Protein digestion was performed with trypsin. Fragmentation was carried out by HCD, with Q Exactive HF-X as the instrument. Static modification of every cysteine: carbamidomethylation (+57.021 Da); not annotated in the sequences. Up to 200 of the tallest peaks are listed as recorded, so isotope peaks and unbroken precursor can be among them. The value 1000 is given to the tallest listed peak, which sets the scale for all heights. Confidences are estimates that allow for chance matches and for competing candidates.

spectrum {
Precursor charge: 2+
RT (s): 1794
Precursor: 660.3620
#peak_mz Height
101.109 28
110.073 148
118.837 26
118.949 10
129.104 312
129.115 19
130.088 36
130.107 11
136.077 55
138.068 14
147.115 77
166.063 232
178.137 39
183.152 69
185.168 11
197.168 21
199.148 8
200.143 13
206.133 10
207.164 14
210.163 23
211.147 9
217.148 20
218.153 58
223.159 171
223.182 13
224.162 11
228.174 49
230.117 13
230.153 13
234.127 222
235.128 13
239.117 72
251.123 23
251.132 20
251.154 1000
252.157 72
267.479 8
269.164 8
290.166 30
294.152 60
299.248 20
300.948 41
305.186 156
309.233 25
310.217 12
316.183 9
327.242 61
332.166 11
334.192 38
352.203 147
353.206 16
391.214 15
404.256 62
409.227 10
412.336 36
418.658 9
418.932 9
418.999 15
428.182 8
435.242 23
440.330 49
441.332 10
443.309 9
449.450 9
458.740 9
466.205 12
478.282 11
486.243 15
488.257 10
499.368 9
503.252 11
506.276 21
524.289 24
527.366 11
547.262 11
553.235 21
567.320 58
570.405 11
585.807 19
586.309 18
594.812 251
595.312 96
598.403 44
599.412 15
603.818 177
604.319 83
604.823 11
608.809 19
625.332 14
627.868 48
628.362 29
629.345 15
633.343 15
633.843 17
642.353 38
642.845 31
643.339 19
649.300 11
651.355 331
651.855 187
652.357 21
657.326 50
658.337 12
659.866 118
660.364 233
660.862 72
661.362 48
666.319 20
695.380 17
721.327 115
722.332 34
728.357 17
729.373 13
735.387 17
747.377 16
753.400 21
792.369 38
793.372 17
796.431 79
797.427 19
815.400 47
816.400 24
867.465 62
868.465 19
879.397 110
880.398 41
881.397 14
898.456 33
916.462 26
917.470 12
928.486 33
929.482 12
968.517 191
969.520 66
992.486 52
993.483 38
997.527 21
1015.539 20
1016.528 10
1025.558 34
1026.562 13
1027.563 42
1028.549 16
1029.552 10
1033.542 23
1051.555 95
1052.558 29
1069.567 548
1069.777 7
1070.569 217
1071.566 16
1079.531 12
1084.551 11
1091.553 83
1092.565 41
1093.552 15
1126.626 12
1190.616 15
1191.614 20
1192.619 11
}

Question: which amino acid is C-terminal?
Lysine (K).

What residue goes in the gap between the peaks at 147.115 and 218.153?
The gap amounts to 71.038; the matching residue is alanine (A) at residue mass 71.037.

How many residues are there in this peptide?
Residues: 12.

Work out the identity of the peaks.
101.109: imm. K; 110.073: imm. H; 129.104: y1-H2O; 130.088: y1-NH3; 130.107: y1-H2O iso1; 136.077: imm. Y; 147.115: y1; 200.143: y2-H2O; 218.153: y2; 223.159: a2; 224.162: a2 iso1; 230.117: int. TQ; 239.117: int. HT; 251.154: b2; 252.157: b2 iso1; 305.186: y3; 334.192: b3-H2O; 352.203: b3; 353.206: b3 iso1; 404.256: y4; 435.242: b4-H2O; 458.740: b8 2+; 506.276: b5-H2O; 524.289: b5; 567.320: y5; 594.812: y11-H2O 2+; 595.312: y11-H2O 2+ iso1; 603.818: y11 2+; 604.319: y11 2+ iso1; 604.823: y11 2+ iso2; 651.355: p-H2O 2+; 651.855: p-H2O 2+ iso1; 652.357: p-H2O 2+ iso2; 660.364: p 2+; 660.862: p 2+ iso1; 661.362: p 2+ iso2; 695.380: y6; 735.387: b7-H2O; 753.400: b7; 796.431: y7; 867.465: y8; 868.465: y8 iso1; 898.456: b8-H2O; 916.462: b8; 917.470: b8 iso1; 968.517: y9; 969.520: y9 iso1; 997.527: b9-H2O; 1015.539: b9; 1051.555: y10-H2O; 1052.558: y10-H2O iso1; 1069.567: y10; 1070.569: y10 iso1; 1071.566: y10 iso2; 1084.551: b10-H2O

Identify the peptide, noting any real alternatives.
LHTTATQYVSAK
Estimated confidence: 0.99
Likely also present: KVVISAPASGDM(+15.99)K, charge 2, m/z 659.87; its peaks: 228.174: b2; 294.152: y2; 327.242: b3; 440.330: b4; 466.205: y4; 527.366: b5; 553.235: y5; 598.403: b6; 721.327: y7; 792.369: y8; 879.397: y9; 992.486: y10; 1091.553: y11; 1190.616: y12